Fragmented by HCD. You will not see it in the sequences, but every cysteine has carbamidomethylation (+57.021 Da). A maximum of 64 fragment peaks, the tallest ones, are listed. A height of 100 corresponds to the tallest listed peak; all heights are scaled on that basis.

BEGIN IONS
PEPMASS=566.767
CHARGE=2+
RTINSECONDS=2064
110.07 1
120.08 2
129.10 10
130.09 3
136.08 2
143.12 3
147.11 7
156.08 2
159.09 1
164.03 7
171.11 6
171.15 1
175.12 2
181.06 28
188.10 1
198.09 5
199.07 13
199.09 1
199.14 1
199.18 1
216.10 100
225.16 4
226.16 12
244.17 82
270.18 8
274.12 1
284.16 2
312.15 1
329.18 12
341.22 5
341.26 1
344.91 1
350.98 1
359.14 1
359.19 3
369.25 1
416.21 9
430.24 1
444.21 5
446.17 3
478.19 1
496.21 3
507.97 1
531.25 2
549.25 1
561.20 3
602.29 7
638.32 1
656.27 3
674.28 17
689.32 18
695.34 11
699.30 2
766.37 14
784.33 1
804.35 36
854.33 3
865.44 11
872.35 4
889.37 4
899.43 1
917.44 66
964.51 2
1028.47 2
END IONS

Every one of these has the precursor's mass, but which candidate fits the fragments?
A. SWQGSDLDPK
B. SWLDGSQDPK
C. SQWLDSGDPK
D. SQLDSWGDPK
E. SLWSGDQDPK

Answer: D
Matched b and y ions per candidate: 5 for A, 5 for B, 7 for C, 13 for D and 5 for E.

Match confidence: near certain
Fragment matches:
ion	m/z
y1 +K	147.11
y2 +P	244.17
y3 +D	359.19
y4 +G	416.21
y5 +W	602.29
y6 +S	689.32
y7 +D	804.35
y8 +L	917.44
b2 +SQ	216.10
b3 +L	329.18
b4 +D	444.21
b5 +S	531.25
b8 +WGD	889.37
y1-18	129.10
y1-17	130.09
y2-18	226.16
y8-18	899.43
y9-17	1028.47
b2-18	198.09
b2-17	199.07
b3-17	312.15
b8-17	872.35
a2	188.10
internal SW	274.12
internal DSWG	446.17
W immonium	159.09